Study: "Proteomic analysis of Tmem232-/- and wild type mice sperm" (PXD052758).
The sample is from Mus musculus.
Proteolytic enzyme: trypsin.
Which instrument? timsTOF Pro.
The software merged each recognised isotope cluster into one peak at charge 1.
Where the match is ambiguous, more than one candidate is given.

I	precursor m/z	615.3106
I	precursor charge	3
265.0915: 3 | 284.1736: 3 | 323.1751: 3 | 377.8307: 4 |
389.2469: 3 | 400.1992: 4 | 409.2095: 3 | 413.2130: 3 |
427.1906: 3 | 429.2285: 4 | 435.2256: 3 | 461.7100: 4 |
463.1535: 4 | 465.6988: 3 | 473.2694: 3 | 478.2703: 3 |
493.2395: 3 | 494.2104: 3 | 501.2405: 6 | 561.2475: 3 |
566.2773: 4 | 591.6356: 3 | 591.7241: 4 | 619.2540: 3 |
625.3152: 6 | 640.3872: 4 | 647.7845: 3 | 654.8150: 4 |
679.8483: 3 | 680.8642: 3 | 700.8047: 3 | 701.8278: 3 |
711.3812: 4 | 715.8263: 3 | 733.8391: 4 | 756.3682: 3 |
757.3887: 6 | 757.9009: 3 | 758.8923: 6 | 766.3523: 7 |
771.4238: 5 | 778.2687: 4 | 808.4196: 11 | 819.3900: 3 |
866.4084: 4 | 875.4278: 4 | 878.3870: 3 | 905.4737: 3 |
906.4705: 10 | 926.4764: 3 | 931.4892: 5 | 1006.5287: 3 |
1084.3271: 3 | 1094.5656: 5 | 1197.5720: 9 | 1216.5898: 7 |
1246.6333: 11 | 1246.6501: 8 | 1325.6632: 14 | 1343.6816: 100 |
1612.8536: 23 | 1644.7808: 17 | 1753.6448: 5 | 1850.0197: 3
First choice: AC[Carbamidomethyl]VGLPPQNHMLLEHK
Assignment confidence: fairly high
Other contenders: -
Modified residues: carbamidomethylation on C2
Formula: C80H130N24O22S2
Monoisotopic mass: 1842.9233 Da
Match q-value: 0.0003
Protein match: Inositol-3-phosphate synthase 1 (Isyna1, Q9JHU9)
Order not shown by the fragments: G4-L5, P7-L13, H15-K16
What each peak is: 284.17: y2+ | 413.21: y3+ | 501.24: b5+ | 566.28: y9-H2O++ | 591.64: y15+++ | 757.39: y13++ | 1246.63: y10+ | 1325.66: y11-H2O+ | 1343.68: y11+ | 1612.85: y14+